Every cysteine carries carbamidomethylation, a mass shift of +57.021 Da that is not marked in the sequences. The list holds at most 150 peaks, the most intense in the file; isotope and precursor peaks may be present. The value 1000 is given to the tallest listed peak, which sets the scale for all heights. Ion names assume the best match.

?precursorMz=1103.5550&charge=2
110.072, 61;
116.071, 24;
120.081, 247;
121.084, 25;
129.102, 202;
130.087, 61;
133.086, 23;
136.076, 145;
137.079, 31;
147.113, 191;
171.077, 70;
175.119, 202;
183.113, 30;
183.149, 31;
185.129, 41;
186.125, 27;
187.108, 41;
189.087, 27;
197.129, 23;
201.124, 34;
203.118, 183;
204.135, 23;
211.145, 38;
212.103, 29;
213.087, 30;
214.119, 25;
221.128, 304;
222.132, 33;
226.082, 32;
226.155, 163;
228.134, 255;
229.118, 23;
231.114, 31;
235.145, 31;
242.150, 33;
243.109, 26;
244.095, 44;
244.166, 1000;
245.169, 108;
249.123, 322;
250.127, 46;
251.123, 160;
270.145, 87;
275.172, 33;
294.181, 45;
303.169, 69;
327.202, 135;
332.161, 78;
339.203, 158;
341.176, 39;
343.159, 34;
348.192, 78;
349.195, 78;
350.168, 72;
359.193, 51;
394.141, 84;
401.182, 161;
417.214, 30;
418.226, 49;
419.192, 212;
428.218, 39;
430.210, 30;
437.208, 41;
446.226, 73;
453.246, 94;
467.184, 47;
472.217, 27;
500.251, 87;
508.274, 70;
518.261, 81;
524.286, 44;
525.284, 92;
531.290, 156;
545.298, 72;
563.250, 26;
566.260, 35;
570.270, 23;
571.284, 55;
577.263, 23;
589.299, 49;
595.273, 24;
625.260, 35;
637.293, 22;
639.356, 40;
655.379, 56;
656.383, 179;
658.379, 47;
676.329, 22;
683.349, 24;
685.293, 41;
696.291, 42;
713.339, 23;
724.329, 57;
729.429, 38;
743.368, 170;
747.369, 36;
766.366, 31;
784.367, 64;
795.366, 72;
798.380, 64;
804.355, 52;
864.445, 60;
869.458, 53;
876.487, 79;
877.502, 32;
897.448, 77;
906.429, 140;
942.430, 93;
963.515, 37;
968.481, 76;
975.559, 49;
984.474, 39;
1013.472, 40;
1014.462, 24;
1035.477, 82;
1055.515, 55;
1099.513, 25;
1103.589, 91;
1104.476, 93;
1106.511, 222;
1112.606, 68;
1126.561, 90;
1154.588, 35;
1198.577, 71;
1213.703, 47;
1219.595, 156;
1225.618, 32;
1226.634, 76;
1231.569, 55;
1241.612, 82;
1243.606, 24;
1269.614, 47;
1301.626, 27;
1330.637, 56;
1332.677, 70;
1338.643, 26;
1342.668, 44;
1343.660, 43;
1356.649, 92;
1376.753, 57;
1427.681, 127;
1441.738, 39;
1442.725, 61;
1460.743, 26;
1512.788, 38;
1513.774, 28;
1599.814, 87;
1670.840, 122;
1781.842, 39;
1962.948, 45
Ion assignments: 147.113 is y1, 244.166 is y2, 359.193 is y3, 446.226 is y4, 545.298 is y5, 658.379 is y6, 729.429 is y7, 876.487 is y8, 975.559 is y9, 1112.606 is y10, 1342.668 is y12, 1441.738 is y13, 1512.788 is y14, 1599.814 is y15, 1670.840 is y16, 249.123 is b2, 350.168 is b3, 437.208 is b4, 864.445 is b9, 1231.569 is b12, 1330.637 is b13, 1962.948 is b19, 129.102 is y1-H2O, 130.087 is y1-NH3, 226.155 is y2-H2O, 341.176 is y3-H2O, 428.218 is y4-H2O, 231.114 is b2-H2O, 332.161 is b3-H2O, 419.192 is b4-H2O, 518.261 is b5-H2O, 589.299 is b6-H2O, 676.329 is b7-H2O, 747.369 is b8-H2O, 221.128 is a2, 110.072 is Imm-H, 120.081 is Imm-F, 121.084 is Imm-F isotope, 222.132 is a2 isotope, 245.169 is y2 isotope, 250.127 is b2 isotope, 1343.660 is y12 isotope
Leading candidate: TFTSVASAVDDHVFALVSDPK
Reliability: 99%
Calculated monoisotopic mass: 2205.0954 Da; Precursor error: +0.0 ppm; Backbone bonds with an ion: 18 of 20; Residues whose order the peaks leave open: T1-F2

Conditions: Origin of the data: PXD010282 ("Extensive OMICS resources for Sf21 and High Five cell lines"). The study's record names Spodoptera frugiperda and Trichoplusia ni. Sample conditions: strain: Sf21; material: cells; extract: tryptic peptides, high pH reversed-phase prefractionated; method: MaxQuant Andromeda peak list, HCD FTMS. Enzyme: trypsin. These are deconvoluted peaks, so an ion of higher charge, the precursor included, can appear at its 1+ m/z.